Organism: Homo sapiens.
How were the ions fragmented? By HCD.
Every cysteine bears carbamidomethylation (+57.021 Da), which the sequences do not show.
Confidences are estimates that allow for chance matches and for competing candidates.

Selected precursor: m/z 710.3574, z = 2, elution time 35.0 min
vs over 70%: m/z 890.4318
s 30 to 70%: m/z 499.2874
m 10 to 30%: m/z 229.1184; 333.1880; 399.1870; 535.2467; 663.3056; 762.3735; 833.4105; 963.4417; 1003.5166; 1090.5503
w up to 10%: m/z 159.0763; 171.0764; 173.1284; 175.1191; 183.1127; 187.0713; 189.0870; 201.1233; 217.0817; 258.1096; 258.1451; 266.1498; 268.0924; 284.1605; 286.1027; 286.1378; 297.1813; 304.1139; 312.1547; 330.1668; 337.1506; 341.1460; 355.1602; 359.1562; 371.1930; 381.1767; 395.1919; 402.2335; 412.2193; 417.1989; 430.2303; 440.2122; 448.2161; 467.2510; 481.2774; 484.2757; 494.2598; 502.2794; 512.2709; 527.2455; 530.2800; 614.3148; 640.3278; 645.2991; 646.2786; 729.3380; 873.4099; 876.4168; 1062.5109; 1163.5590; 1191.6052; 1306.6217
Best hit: LDTSLGAVQSDTGR (99%)
Formula: C57H98N18O24; Error: +0.1 ppm; Share of listed intensity explained: 66%; Bond coverage: 12 of 13; Protein: Mucosal addressin cell adhesion molecule 1 (MADCAM1, Q13477); Precursor neutral mass: 1418.700 Da; Residues whose order the peaks leave open: T12-G13
Fragment annotation: 890.4318 = y9; 762.3735 = y7; 663.3056 = y6; 1003.5166 = y10; 833.4105 = y8; 229.1184 = b2; 333.1880 = y3; 399.1870 = b4-H2O; 535.2467 = y5; 1090.5503 = y11; 286.1027 = int DTS-H2O; 201.1233 = a2; 1191.6052 = y12; 330.1668 = b3; 417.1989 = b4; 646.2786 = y6-NH3; 512.2709 = b5-H2O; 312.1547 = b3-H2O; 1306.6217 = y13; 217.0817 = int DT; 873.4099 = y9-NH3; 640.3278 = b7-H2O; 171.0764 = int TS-H2O; 159.0763 = int TG; 530.2800 = b5; 258.1451 = int SLG; 448.2161 = y4; 645.2991 = y6-H2O; 175.1191 = y1; 189.0870 = int TS; 304.1139 = int DTS